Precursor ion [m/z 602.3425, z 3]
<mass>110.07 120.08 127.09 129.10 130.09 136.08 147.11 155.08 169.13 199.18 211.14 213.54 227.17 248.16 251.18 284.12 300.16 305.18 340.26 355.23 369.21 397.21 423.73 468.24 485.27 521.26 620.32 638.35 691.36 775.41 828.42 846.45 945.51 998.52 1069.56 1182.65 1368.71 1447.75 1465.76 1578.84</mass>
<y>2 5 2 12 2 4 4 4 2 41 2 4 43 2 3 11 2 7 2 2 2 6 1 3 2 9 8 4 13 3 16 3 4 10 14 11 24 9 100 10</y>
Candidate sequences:
1. LLLPGELAK[Acetyl]HAVSEGTK - 0.99
Molecular formula: C81H137N21O25; Theoretical neutral mass: 1804.0094 Da; Error: -2.1 ppm; Backbone bonds with an ion: 13 of 16; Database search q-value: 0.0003; Neutral mass: 1804.006 Da
Assigned peaks:
1465.76 y14
227.17 b2
199.18 a2
1368.71 y13
828.42 y8
1069.56 y10
691.36 y7
129.10 y1-H2O
284.12 internal PGE
1182.65 y11
998.52 y9
1578.84 y15
1447.75 y14-H2O
521.26 y5
620.32 y6
305.18 y3
397.21 internal LPGE
147.11 y1
638.35 internal PGELAK[Acetyl]
155.08 internal PG
468.24 internal PGELA
130.09 y1-NH3
127.09 internal PG-CO
340.26 b3
110.07 imm(H)
248.16 y2
300.16 internal GEL
211.14 internal LP
355.23 internal LAK[Acetyl]

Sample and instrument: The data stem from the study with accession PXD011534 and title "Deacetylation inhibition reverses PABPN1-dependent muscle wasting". The biological material was derived from Mus musculus. Enzymatic digestion was performed using trypsin. MS instrument: Q Exactive.